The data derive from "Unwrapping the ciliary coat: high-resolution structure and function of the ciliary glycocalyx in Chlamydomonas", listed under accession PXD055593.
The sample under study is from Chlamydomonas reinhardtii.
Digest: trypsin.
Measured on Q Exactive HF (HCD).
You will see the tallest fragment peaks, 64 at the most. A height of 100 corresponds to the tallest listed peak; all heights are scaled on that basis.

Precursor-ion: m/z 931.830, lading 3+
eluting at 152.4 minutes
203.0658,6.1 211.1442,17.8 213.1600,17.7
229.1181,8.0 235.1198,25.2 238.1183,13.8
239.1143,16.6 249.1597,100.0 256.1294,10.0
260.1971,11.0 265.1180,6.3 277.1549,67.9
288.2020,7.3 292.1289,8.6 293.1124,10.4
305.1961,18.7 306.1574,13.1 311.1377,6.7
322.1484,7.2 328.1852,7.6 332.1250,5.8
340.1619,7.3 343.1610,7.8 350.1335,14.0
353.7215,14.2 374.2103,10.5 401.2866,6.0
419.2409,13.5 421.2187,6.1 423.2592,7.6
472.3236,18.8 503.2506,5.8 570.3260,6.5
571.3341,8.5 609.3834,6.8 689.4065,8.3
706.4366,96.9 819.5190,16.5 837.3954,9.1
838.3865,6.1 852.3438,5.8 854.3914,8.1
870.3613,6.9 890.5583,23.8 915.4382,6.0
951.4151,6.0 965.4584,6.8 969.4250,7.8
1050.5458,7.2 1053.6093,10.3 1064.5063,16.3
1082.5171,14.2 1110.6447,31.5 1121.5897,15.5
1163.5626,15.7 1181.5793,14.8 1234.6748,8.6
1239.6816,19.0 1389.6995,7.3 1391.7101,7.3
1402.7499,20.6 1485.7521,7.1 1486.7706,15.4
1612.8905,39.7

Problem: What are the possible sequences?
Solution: VLDSGDGVTHTVPIYEGYALPHAILR [almost certain, 99%]

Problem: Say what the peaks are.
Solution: y2 288.2020; y3 401.2866; y4 472.3236; y5 609.3834; y5^2+ 305.1961; y6 706.4366; y6^2+ 353.7215; y7 819.5190; y8 890.5583; y9 1053.6093; y10 1110.6447; y11 1239.6816; y12 1402.7499; y14 1612.8905; b2 213.1600; b3 328.1852; b11 1082.5171; b12 1181.5793; b14 1391.7101; y6-17 689.4065; b11-18 1064.5063; b12-18 1163.5626; internal DS 203.0658; internal PI 211.1442; internal LD 229.1181; internal PH 235.1198; internal TH 239.1143; internal IY-28 249.1597; internal YE-28 265.1180; internal IY 277.1549; internal GYA 292.1289; internal YE 293.1124; internal PHA 306.1574; internal THT-18 322.1484; internal YEG-18 332.1250; internal THT 340.1619; internal YEG 350.1335; internal PIY 374.2103; internal ALPH 419.2409; internal PIYE 503.2506